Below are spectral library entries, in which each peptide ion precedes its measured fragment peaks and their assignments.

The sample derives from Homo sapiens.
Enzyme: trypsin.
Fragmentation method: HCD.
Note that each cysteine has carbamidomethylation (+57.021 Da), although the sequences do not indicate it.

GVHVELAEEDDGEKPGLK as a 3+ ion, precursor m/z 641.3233
136.076	64	?
147.112	38	y1
155.081	8	internal-PG
159.092	30	?
175.118	10	?
185.056	10	?
188.070	28	?
201.087	10	internal-AE
205.097	8	?
209.139	9	internal-VH-CO
215.138	9	?
223.107	9	?
229.118	24	internal-VE
237.135	15	internal-VH
241.081	8	?
249.159	22	?
251.101	9	?
261.088	7	?
276.144	36	b3-H2O
278.113	25	?
294.156	75	b3
304.181	8	?
356.144	8	?
364.718	32	y7++
393.141	10	?
393.225	33	b4
396.260	9	y4-H2O
414.270	100	y4
422.232	33	y8++
439.218	18	?
479.747	18	y9++
522.266	32	b5
540.261	24	?
542.361	31	y5
589.289	47	y16+++
599.779	8	y11-H2O++
623.241	7	?
629.974	8	?
631.740	10	?
635.344	27	b6
644.304	7	y12++
679.346	8	?
700.844	11	y13++
706.385	43	b7
716.311	9	?
728.427	35	y7
740.344	16	?
757.293	17	?
765.366	8	y14++
814.902	20	y15++
835.430	28	b8
843.453	29	y8
883.934	8	?
903.409	8	?
925.455	23	?
958.481	40	y9
1003.361	27	?
1032.443	8	?
1040.490	27	?
1069.509	11	y10-H2O
1087.521	18	y10
1119.488	9	?
1216.577	9	y11
1252.527	7	?
Probability: 99%

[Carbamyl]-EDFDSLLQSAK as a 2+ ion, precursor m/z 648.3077
120.081	100	imm F
129.102	29	y1-H2O
130.086	12	y1-NH3
136.076	22	?
143.081	8	?
145.060	36	a1
147.113	30	y1
157.097	11	?
173.055	82	b1
175.119	24	?
179.081	9	?
199.071	6	?
201.123	14	y2-NH3
207.076	11	?
215.139	9	?
216.097	9	internal-QS
218.150	11	y2
227.066	10	?
227.102	7	?
230.076	9	?
235.107	19	internal-DF-CO
242.150	8	internal-LQ
243.133	7	?
245.075	12	?
254.149	6	?
260.196	9	?
263.102	19	internal-DF
286.140	12	?
287.136	6	internal-QSA
288.082	46	b2
288.202	6	?
298.141	12	internal-DSL-H2O
305.181	48	y3
311.171	7	internal-LQS-H2O
316.150	10	internal-DSL
329.181	10	internal-LQS
374.133	6	?
378.128	10	internal-DFD
407.155	7	a3
415.230	12	y4-H2O
416.213	19	y4-NH3
433.240	34	y4
435.150	12	b3
447.151	9	?
494.234	6	?
546.324	52	y5
619.196	11	b5-H2O
659.409	21	y6
704.364	11	?
716.359	9	?
717.358	10	?
718.370	11	?
746.440	62	y7
803.423	9	?
805.438	7	?
843.459	11	y8-H2O
844.445	7	y8-NH3
861.465	65	y8
952.512	7	?
966.490	11	?
974.533	8	?
1008.530	27	y9
1123.559	39	y10
1202.588	6	?
Probability: 99%

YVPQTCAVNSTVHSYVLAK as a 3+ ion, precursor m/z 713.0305
101.071	11	imm Q
102.055	7	?
104.053	7	?
110.071	52	imm H
115.087	18	?
120.081	22	?
129.102	74	y1-H2O
130.086	17	y1-NH3
133.043	8	imm C(cam)
136.075	90	imm Y
147.112	37	y1
173.128	7	?
175.118	18	?
183.112	8	?
185.165	8	?
198.123	15	internal-PQ-CO
200.139	7	y2-H2O
201.123	9	y2-NH3
202.082	9	internal-NS
218.149	22	y2
223.155	16	?
226.118	61	internal-PQ
235.119	4	?
235.143	100	a2
243.133	4	?
244.129	4	?
246.126	68	?
251.150	22	?
259.103	9	?
262.085	7	internal-TC
263.139	17	b2
274.121	14	?
327.165	15	internal-PQT
331.233	12	y3
333.122	4	internal-TCA
348.187	9	?
409.231	12	y7++
491.741	6	?
558.234	7	internal-PQTCA
619.646	4	?
619.979	20	?
625.651	42	y17+++
648.382	4	?
657.300	9	internal-PQTCAV
672.870	7	?
673.372	7	?
680.397	13	y6
694.877	5	y13++
705.315	7	?
764.352	4	b14-NH3++
774.891	7	y14++
805.398	4	?
817.459	24	y7
819.439	4	?
825.418	24	y15++
880.944	6	?
886.498	14	?
904.473	7	?
937.970	22	y17++
964.498	7	?
1019.491	7	?
1090.512	10	?
1154.511	32	?
1218.643	11	y11
Probability: 99%

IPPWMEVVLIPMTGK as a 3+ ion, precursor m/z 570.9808
129.102	4	y1-H2O
133.086	4	?
147.112	3	y1
153.102	4	?
159.091	1	imm W
171.149	1	internal-VV-CO
177.111	1	?
183.149	3	a2
185.165	3	internal-VL-CO
186.123	1	y2-H2O
199.143	1	internal-VV
199.180	4	internal-LI-CO
201.105	4	internal-PM-CO
204.134	5	y2
211.143	4	b2
213.159	4	internal-VL
227.175	1	internal-LI
229.100	7	internal-PM
233.096	1	internal-MT
256.143	1	internal-PW-CO
267.140	11	y5++
275.163	1	?
284.139	4	internal-PW
287.171	2	y3-H2O
305.181	27	y3
312.137	1	internal-PMT-H2O
330.147	7	internal-PMT
377.681	1	?
381.192	5	internal-PPW
387.167	5	internal-PMTG
405.178	3	?
436.221	8	y4
466.283	1	?
476.754	1	?
484.236	1	?
512.228	6	internal-PPWM
515.263	9	y5-H2O
533.274	100	y5
544.221	3	internal-PWME
613.279	2	?
625.312	4	b5
628.346	3	y6-H2O
641.273	15	internal-PPWME
646.357	23	y6
712.348	3	?
726.365	3	a6
740.341	16	internal-PPWMEV
754.357	19	b6
759.441	22	y7
811.412	1	?
825.434	4	a7
826.427	1	?
839.408	16	?
853.424	34	b7
858.508	5	y8
924.502	1	a8
952.494	33	b8
955.512	1	?
1065.577	11	b9
Probability: 99%

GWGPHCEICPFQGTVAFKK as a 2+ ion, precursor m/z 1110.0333
110.071	10	imm H
115.086	6	?
120.081	15	imm F
129.102	100	y1-H2O
130.065	5	?
130.086	5	y1-NH3
147.113	11	y1
207.124	9	internal-PH-CO
217.134	11	internal-PF-CO
235.119	20	internal-PH
240.134	6	?
244.108	5	b2
245.128	6	internal-PF
257.197	10	y2-H2O
262.155	6	?
269.124	7	?
274.131	9	?
275.208	47	y2
276.171	37	internal-FK
292.140	14	internal-GPH
298.097	5	internal-HC
301.130	8	b3
329.181	7	internal-GTVA
358.188	5	?
373.187	24	internal-PFQ
395.149	5	internal-PHC
422.276	33	y3
452.171	6	internal-GPHC
493.313	40	y4
507.246	15	a5
513.245	11	?
517.231	8	b5-H2O
524.192	6	internal-PHCE
533.218	5	internal-CPFQ
535.241	25	b5
552.268	8	?
581.214	10	?
592.381	13	y5
612.313	6	?
637.277	6	internal-PHCEI
666.302	5	?
667.274	6	a6
693.428	5	y6
694.297	10	?
695.268	15	b6
701.360	6	?
750.450	20	y7
796.319	9	a7
797.311	8	internal-PHCEIC
824.314	28	b7
854.328	10	?
878.509	6	y8
909.403	12	a8
937.398	34	b8
1006.419	9	?
1069.433	8	a9
1097.429	51	b9
1122.630	32	y10
1282.661	23	y11
1341.550	14	b11
1395.744	10	y12
1469.606	9	b12
1524.789	9	y13
1684.820	12	y14
Probability: 99%